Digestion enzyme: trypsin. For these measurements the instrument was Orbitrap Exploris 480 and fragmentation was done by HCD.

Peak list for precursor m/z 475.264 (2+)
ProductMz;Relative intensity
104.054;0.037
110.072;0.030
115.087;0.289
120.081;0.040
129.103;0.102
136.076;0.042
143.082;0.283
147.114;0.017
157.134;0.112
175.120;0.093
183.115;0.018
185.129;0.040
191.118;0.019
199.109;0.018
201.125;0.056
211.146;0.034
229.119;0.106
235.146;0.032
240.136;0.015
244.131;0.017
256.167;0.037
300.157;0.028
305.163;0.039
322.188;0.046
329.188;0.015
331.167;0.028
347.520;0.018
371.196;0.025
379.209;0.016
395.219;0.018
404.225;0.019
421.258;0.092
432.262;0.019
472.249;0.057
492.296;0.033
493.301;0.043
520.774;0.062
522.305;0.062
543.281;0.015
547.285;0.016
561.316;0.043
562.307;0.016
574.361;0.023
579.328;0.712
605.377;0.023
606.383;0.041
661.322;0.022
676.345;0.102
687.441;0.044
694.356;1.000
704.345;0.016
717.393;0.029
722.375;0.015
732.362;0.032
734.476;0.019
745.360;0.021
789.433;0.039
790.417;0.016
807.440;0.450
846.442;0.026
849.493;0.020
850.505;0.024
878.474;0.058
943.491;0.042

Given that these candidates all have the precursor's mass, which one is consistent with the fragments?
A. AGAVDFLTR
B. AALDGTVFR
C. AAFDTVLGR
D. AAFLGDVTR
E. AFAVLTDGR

It is B, AALDGTVFR. Ion matches (b and y): 2 for A, 12 for B, 5 for C, 6 for D and 2 for E.

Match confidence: 99%
Labelled peaks:
175.120,y1
322.188,y2
421.258,y3
522.305,y4
579.328,y5
694.356,y6
807.440,y7
404.225,y7++
878.474,y8
143.082,b2
256.167,b3
371.196,b4
305.163,y2-NH3
561.316,y5-H2O
562.307,y5-NH3
676.345,y6-H2O
789.433,y7-H2O
790.417,y7-NH3
395.219,y7-H2O++
115.087,a2
157.134,internal AL-CO
183.115,internal TV-H2O
185.129,internal AL
201.125,internal TV
229.119,internal LD
300.157,internal ALD
120.081,immonium F
Likely also present: MALKDADLPPEGLDKER [z=4] - y3 432.262, y4 547.285, y6 717.393, b7 745.360, y7 846.442, y8 943.491